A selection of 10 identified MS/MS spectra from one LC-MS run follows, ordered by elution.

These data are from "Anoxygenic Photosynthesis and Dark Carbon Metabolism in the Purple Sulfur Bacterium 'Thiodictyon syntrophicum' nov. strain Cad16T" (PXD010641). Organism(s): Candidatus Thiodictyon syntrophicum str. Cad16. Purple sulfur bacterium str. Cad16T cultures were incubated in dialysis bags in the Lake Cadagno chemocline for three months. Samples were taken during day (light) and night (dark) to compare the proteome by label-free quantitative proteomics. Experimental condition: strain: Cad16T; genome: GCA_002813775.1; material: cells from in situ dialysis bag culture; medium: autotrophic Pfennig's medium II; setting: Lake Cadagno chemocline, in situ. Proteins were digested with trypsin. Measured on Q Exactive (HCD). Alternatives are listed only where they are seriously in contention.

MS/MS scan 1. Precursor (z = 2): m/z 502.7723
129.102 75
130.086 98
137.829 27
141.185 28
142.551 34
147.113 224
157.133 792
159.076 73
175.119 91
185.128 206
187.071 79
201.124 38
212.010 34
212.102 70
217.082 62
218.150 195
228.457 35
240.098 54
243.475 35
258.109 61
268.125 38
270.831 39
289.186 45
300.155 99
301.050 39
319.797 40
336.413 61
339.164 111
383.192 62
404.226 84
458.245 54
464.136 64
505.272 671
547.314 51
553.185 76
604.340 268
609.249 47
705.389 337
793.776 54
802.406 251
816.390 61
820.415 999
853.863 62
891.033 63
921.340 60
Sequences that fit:
1) ALDTVTQTR, near certain
Calculated mass: 1003.5298 Da; Backbone bonds with an ion: 6 of 8; Residues the ladder does not order: A1-L2, Q7-T8
Peak identities:
y1 175.119
y3 404.226
y4 505.272
y5 604.340
y6 705.389
y7 820.415
b2 185.128
b3 300.155
y7-H2O 802.406
y8-H2O²⁺ 458.245
b4-H2O 383.192
a2 157.133
int. TV 201.124
int. DT 217.082

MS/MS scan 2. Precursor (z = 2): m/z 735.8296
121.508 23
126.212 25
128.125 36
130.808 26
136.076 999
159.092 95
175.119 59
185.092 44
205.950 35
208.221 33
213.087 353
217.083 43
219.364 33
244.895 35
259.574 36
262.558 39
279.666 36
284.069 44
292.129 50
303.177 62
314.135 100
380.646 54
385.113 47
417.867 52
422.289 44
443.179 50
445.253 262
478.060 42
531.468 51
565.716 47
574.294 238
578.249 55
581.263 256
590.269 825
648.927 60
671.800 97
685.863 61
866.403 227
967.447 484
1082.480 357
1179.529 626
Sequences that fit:
1) AGYPDTEYEAAGAR, near certain
Calculated mass: 1469.6423 Da; Backbone bonds with an ion: 9 of 13; Residues the ladder does not order: A1-G2, E7-Y8, G12-A13
Peak identities:
y1 175.119
y3 303.177
y5 445.253
y6 574.294
y8 866.403
y9 967.447
y10 1082.480
y11 1179.529
y11²⁺ 590.269
y12²⁺ 671.800
b3 292.129
y11-H2O²⁺ 581.263
int. PD-CO 185.092
int. PD 213.087
int. DT 217.083
int. PDT 314.135
int. PDTE 443.179
imm. Y 136.076

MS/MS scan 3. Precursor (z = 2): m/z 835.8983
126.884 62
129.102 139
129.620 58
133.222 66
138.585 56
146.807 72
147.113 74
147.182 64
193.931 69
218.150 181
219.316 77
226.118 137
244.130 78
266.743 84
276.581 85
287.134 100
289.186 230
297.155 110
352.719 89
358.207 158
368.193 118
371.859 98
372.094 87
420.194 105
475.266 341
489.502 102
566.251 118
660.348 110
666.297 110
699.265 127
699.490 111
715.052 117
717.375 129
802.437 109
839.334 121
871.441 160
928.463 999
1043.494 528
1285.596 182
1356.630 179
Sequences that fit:
1) GVSAAGNADGPGGNAWAAK, near certain
Calculated mass: 1669.7808 Da; Backbone bonds with an ion: 12 of 18; Residues the ladder does not order: G1-S3, G6-A8, P11-G12, N14-A15
Peak identities:
y1 147.113
y2 218.150
y3 289.186
y4 475.266
y6 660.348
y7 717.375
y9 871.441
y10 928.463
y11 1043.494
y14 1285.596
y15 1356.630
b3 244.130
b3-H2O 226.118
b4-H2O 297.155
b5-H2O 368.193
a2 129.102
int. SAAG 287.134

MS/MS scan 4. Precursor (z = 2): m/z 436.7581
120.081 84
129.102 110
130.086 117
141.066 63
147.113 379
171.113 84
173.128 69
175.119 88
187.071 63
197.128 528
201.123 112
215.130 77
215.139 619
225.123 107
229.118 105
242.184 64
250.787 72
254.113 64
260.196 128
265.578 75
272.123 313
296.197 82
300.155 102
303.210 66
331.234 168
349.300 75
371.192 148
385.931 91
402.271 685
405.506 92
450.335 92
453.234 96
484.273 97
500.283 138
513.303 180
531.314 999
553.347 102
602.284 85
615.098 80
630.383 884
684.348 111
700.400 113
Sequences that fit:
1) ELVEAAIK, near certain
Calculated mass: 871.5015 Da; Backbone bonds with an ion: 6 of 7; Residues the ladder does not order: E1-L2
Peak identities:
y1 147.113
y2 260.196
y3 331.234
y4 402.271
y5 531.314
y6 630.383
y1-H2O 129.102
y1-NH3 130.086
y2-H2O 242.184
y5-H2O 513.303
b2-H2O 225.123
b4-H2O 453.234
a2 215.139
int. VE-CO 201.123
int. VE 229.118
int. EAA-H2O 254.113
int. EAA 272.123
int. VEA 300.155
int. VEAA 371.192

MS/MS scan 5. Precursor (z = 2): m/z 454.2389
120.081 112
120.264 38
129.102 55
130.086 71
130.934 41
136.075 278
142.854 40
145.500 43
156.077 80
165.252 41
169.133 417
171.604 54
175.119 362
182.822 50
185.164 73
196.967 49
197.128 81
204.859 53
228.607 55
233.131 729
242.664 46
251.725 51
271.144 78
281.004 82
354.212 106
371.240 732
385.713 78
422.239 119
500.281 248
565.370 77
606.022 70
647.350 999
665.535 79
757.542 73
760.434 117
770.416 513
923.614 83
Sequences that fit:
1) M(ox)LFEPVR, near certain
Calculated mass: 906.4633 Da; Backbone bonds with an ion: 5 of 6; Residues the ladder does not order: P5-V6
Peak identities:
y1 175.119
y3 371.240
y4 500.281
y5 647.350
y6 760.434
y3-NH3 354.212
b2-CH4SO 197.128
a2 233.131
precursor-CH4SO²⁺ 422.239
imm. F 120.081

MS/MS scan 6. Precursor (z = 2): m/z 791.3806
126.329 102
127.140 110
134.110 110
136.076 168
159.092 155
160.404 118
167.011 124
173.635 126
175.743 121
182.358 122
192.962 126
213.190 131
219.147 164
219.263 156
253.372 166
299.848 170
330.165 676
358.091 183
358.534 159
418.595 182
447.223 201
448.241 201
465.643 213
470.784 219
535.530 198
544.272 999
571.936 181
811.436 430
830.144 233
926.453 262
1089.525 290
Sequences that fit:
1) TDLYYDGPLPDQGK, very likely
Calculated mass: 1580.7359 Da; Backbone bonds with an ion: 6 of 13; Residues the ladder does not order: T1-L3, G7-L9, D11-K14
Peak identities:
y4 447.223
y5 544.272
y8 811.436
y9 926.453
y10 1089.525
b3 330.165
imm. Y 136.076

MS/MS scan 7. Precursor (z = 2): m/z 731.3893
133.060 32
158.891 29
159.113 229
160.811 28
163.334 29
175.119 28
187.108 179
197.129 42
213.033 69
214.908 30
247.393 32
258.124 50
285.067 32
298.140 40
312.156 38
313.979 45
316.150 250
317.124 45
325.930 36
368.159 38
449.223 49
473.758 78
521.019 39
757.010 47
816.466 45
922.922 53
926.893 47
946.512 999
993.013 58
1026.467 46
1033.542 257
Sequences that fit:
1) SVELSPGGTGAFALR, very likely
Calculated mass: 1460.7623 Da; Backbone bonds with an ion: 5 of 14; Residues the ladder does not order: S1-V2, P6-L14
Peak identities:
y1 175.119
y10 946.512
y10²⁺ 473.758
y11 1033.542
b2 187.108
b3 316.150
b3-H2O 298.140
a2 159.113

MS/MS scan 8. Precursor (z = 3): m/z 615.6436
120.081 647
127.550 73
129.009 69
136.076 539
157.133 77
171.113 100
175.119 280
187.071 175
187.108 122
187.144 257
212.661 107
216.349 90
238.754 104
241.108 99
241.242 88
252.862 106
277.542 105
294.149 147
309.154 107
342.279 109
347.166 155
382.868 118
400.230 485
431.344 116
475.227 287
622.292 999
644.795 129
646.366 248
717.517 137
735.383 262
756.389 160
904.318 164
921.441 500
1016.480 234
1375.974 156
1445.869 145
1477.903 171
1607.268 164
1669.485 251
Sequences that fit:
1) AGPTPSATQLGELFQGDR, very likely
Calculated mass: 1843.9064 Da; Backbone bonds with an ion: 6 of 17; Residues the ladder does not order: A1-L10, G11-E12, G16-D17
Peak identities:
y1 175.119
y3 347.166
y4 475.227
y5 622.292
y6 735.383
y8 921.441
b4-H2O 309.154
imm. F 120.081

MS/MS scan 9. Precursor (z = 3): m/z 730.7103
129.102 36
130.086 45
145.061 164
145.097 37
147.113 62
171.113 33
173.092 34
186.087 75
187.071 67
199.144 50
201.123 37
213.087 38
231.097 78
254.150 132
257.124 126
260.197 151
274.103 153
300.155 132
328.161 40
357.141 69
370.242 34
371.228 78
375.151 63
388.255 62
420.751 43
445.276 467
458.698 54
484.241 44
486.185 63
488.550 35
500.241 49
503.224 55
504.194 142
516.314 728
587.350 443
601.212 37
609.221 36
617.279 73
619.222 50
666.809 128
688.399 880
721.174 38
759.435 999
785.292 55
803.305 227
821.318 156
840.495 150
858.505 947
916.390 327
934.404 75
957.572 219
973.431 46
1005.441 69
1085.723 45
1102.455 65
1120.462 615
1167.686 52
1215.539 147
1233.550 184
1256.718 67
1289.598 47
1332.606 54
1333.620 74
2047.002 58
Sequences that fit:
1) SGETEDTTIADLVVATAAGQIK, near certain
Calculated mass: 2189.1063 Da; Backbone bonds with an ion: 19 of 21; Residues the ladder does not order: S1-G2
Peak identities:
y1 147.113
y2 260.197
y3 388.255
y4 445.276
y5 516.314
y6 587.350
y7 688.399
y8 759.435
y9 858.505
y10 957.572
y13 1256.718
b2 145.061
b3 274.103
b4 375.151
b5 504.194
b6 619.222
b8 821.318
b9 934.404
b10 1005.441
b11 1120.462
b12 1233.550
b13 1332.606
y1-H2O 129.102
y1-NH3 130.086
y3-H2O 370.242
y3-NH3 371.228
y9-H2O 840.495
y9-H2O²⁺ 420.751
b4-H2O 357.141
b5-H2O 486.185
b6-H2O 601.212
b8-H2O 803.305
b9-H2O 916.390
b11-H2O 1102.455
b12-H2O 1215.539
int. AT-CO 145.097
int. VA 171.113
int. AT 173.092
int. GQ 186.087
int. GE 187.071
int. VV 199.144
int. ET-H2O 213.087
int. ET 231.097
int. AGQ 257.124
int. IAD 300.155
int. AAGQ 328.161
b13 iso1 1333.620

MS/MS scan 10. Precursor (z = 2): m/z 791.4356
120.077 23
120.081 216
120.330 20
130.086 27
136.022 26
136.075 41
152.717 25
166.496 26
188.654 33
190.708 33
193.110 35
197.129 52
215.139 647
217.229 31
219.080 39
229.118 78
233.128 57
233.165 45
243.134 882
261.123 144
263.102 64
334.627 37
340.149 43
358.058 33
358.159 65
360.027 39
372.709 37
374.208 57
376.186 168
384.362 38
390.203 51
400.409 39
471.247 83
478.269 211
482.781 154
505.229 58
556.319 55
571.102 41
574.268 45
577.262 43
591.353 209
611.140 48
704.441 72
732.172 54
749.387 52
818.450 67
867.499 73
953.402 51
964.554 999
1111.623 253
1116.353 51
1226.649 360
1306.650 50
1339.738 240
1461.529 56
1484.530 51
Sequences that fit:
1) LEIDFPYLLSMIK, near certain
Calculated mass: 1580.8524 Da; Backbone bonds with an ion: 8 of 12; Residues the ladder does not order: L1-E2, S10-K13
Peak identities:
y4 478.269
y5 591.353
y6 704.441
y7 867.499
y8 964.554
y8²⁺ 482.781
y9 1111.623
y9²⁺ 556.319
y10 1226.649
y11 1339.738
b2 243.134
b4 471.247
y1-NH3 130.086
y3-NH3 374.208
a2 215.139
int. SM 219.080
int. ID 229.118
int. PY-CO 233.128
int. PY 261.123
int. DF 263.102
int. EID-H2O 340.149
int. EID 358.159
int. IDF 376.186
int. EIDF 505.229
imm. F 120.081
imm. Y 136.075